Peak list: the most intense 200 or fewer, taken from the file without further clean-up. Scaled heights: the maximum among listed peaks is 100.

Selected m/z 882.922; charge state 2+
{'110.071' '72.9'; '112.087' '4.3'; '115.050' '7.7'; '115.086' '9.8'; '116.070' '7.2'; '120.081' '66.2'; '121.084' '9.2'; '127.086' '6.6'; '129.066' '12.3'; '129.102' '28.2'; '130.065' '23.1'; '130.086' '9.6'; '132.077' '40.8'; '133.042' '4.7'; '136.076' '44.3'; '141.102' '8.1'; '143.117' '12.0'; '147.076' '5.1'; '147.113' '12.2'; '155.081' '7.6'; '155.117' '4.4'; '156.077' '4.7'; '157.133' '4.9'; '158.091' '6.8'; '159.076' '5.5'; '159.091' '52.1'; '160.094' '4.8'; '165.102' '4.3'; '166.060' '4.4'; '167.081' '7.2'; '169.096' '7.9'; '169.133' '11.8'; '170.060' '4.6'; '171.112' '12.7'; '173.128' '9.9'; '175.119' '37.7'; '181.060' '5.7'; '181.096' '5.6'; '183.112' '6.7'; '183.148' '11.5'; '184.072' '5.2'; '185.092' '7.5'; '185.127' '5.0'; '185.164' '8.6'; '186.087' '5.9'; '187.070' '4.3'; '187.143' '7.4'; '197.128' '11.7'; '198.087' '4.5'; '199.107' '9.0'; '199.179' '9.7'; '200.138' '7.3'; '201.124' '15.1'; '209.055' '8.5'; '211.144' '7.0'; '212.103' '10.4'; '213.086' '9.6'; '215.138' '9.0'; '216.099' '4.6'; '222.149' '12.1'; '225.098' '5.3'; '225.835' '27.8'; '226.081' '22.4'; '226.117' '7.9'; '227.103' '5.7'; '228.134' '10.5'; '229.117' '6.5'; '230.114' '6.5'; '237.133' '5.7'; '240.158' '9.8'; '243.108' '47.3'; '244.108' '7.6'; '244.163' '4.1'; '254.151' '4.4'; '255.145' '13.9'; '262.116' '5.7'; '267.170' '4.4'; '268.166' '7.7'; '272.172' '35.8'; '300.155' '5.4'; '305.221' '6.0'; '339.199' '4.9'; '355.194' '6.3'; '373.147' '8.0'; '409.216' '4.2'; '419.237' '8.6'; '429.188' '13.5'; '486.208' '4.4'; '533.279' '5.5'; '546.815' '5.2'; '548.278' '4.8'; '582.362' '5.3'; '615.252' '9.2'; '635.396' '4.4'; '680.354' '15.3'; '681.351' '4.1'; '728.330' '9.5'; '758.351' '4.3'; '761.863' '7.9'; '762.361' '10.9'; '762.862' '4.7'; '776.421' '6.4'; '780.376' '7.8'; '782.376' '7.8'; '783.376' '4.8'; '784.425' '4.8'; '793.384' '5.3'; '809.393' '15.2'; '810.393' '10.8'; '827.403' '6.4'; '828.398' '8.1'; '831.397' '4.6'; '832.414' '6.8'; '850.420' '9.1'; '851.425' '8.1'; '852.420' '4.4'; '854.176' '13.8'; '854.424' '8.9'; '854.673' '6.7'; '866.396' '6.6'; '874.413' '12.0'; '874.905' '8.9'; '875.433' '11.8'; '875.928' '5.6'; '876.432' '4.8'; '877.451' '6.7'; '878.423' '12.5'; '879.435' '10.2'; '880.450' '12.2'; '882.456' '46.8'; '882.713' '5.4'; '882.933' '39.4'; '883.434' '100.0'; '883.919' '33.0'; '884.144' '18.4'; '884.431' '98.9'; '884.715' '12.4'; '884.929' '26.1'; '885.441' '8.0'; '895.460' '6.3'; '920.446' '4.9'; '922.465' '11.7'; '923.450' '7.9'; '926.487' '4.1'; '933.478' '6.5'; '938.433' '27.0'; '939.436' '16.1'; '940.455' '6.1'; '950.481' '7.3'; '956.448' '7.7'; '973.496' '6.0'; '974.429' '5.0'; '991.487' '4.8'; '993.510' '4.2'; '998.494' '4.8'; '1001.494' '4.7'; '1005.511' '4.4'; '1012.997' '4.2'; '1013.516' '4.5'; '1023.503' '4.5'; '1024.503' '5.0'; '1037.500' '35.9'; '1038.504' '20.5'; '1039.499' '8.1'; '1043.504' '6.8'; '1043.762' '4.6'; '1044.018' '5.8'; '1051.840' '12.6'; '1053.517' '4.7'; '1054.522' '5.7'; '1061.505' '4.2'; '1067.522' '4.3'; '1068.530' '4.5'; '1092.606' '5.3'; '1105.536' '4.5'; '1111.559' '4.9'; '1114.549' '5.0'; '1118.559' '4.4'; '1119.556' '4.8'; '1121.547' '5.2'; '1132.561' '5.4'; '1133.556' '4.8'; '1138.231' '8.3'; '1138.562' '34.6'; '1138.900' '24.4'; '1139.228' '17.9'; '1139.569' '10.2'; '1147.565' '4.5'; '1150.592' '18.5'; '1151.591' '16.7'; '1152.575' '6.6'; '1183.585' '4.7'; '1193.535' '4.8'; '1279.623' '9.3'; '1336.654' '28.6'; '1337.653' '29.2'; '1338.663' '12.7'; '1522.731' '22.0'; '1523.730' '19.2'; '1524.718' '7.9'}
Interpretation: NQWGEIVEEFNFPR, 0.99
PTMs: none | Molecular formula: C81H113N21O24 | Matched intensity: 31% | Source protein: AT-rich interactive domain-containing protein 2 (ARID2, Q68CP9) | Species: Homo sapiens | Observed mass: 1763.829 Da | Order not shown by the fragments: N1-Q2
Assignments:
ion	m/z
y1	175.12
y2	272.17
y3	419.24
y4	533.28
y5	680.35
y6	809.39
y7	938.43
y8	1037.50
y9	1150.59
y10	1279.62
y11	1336.65
y12	1522.73
y12 2+	761.86
b2	243.11
b3	429.19
b4	486.21
b5	615.25
b6	728.33
b7	827.40
b8	956.45
y1-NH3	158.09
y2-NH3	255.15
b2-H2O	225.10
b2-NH3	226.08
parent-NH3 2+	874.41
internal GEI	300.16
internal WGE	373.15
immonium R-NH3	112.09
immonium F	120.08
immonium W	159.09
immonium F isotope	121.08
immonium W isotope	160.09
y5 isotope	681.35
y12 2+ isotope	762.36
y12 2+ 2nd isotope	762.86
y6 isotope	810.39
y7 isotope	939.44
y8 isotope	1038.50
y8 2nd isotope	1039.50
y9 isotope	1151.59
y11 isotope	1337.65
y11 2nd isotope	1338.66
y12 isotope	1523.73

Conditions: Sample origin: Homo sapiens. Conditions of this sample: strain: Expi293F; material: purified recombinant PBAF complex bound to acetylated nucleosome; treatment: DSS cross-linking with ADP-BeF3. The peptides result from digestion with trypsin. Instrument used: Q Exactive. Fragmentation used: HCD.